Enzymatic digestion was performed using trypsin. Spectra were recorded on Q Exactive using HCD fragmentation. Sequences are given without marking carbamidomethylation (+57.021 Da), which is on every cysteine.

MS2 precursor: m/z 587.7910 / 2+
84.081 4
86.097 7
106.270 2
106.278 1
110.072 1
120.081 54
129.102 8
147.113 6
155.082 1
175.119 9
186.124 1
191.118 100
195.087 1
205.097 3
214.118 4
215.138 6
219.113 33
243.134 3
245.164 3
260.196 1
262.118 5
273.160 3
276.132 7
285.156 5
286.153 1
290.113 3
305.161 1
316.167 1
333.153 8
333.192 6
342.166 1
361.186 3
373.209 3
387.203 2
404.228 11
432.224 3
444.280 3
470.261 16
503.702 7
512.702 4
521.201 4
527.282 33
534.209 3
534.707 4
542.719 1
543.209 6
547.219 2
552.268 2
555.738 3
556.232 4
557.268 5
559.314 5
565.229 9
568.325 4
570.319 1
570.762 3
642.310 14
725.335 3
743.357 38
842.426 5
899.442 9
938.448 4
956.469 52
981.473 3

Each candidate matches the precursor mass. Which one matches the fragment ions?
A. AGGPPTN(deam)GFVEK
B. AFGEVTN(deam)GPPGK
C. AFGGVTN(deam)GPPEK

Answer C: AFGGVTN(deam)GPPEK. Ion matches (b and y): 3 for A, 6 for B and 13 for C.

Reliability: near certain
Ion assignments:
147.113: y1
373.209: y3
470.261: y4
527.282: y5
642.310: y6
743.357: y7
842.426: y8
956.469: y10
552.268: y11^2+
219.113: b2
276.132: b3
333.153: b4
432.224: b5
129.102: y1-H2O
191.118: a2
305.161: a4
404.228: a5
155.082: int GP
205.097: int FG
214.118: int GGV
262.118: int FGG
361.186: int FGGV
84.081: imm K-NH3
120.081: imm F